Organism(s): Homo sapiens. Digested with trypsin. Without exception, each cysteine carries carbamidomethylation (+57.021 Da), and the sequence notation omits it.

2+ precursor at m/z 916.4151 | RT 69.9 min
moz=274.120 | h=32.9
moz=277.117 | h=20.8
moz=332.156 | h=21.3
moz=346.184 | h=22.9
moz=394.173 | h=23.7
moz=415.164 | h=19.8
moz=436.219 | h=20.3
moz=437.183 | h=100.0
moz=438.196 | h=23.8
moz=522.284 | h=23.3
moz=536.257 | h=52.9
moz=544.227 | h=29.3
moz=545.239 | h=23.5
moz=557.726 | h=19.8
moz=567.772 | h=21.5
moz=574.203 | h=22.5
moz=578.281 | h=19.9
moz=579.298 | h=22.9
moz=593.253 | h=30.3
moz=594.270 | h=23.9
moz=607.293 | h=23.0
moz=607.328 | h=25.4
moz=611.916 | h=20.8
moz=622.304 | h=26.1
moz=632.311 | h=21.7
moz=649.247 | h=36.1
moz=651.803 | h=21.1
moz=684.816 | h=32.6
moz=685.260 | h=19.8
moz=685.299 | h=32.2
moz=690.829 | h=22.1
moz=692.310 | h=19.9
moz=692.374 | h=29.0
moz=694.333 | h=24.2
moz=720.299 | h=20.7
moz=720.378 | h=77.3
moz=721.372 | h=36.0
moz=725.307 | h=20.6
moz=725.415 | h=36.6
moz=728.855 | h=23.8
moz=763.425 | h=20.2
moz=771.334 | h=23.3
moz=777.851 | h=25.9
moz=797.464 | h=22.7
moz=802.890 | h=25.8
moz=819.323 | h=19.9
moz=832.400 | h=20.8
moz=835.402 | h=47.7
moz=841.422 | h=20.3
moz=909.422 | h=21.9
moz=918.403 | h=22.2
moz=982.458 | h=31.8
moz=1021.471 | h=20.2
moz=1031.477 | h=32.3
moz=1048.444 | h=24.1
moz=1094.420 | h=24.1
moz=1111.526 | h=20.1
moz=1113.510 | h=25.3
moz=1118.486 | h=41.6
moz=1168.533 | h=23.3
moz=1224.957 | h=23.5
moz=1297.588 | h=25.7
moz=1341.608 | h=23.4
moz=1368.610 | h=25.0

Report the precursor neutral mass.
First m/z − 1.00728, then × 2: 1830.816 Da.

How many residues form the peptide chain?
Its length is 16 residues.

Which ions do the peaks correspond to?
y6 (593.253) | b2 +LC (274.120) | b3 +Y (437.183) | b4 +V (536.257) | b5 +A (607.293) | b6 +L (720.378) | b7 +D (835.402) | b8 +F (982.458) | b9 +E (1111.526) | b11 +QE (1368.610) | a5 (579.298) | a6 (692.374)

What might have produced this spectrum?
  LCYVALDFEQEMATAA, probability 0.99

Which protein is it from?
Actin, cytoplasmic 2 (ACTG1, P63261), residues 216 to 231; the same sequence is also encoded elsewhere (other genes: 2).